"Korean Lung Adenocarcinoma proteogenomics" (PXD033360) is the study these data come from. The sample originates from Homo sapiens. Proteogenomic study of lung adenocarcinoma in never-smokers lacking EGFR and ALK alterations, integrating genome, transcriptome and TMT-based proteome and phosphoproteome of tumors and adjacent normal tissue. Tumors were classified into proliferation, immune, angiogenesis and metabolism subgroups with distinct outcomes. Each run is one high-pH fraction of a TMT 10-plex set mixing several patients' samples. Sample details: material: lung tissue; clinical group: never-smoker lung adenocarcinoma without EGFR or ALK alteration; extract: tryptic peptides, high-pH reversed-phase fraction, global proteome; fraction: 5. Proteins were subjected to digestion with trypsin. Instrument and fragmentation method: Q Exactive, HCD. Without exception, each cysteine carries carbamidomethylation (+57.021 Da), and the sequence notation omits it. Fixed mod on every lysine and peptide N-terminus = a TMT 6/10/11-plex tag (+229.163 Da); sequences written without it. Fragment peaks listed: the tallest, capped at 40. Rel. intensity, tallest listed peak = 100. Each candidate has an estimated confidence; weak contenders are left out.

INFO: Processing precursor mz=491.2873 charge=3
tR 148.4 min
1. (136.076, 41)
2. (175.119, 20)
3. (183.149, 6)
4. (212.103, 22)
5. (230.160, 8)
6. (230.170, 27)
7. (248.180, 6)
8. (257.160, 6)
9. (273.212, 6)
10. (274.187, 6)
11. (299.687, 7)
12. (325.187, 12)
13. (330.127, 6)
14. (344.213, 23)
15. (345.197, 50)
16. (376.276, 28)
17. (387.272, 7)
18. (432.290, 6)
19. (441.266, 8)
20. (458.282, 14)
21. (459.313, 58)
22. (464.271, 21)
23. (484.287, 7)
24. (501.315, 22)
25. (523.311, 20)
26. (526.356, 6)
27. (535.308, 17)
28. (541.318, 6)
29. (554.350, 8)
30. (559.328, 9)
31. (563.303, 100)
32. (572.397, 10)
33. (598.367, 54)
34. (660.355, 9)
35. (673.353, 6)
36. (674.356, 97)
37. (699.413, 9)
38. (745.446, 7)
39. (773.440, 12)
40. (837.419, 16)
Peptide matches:
- DFAPLTPNIVR, 99%
Modified residues: only the fixed ones
Formula: C65[13C]4H111N16[15N]O18
Precursor error: +0.2 ppm
Backbone bonds with an ion: 9 of 10
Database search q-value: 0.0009
Taxon: Homo sapiens
Order not fixed by the main ion series: F2-A3
Peak labels:
  563.303 b3+
  598.367 y5+
  345.197 b1+
  230.170 tag ion
  212.103 PN internal
  501.315 y4+
  464.271 a2+
  175.119 y1+
  535.308 a3+
  773.440 b5+
  325.187 PNI internal
  660.355 b4+
  699.413 y6+
  299.687 y5++
  387.272 y3+
  484.287 y4-NH3+
  745.446 a5+
  257.160 y2-NH3+
  274.187 y2+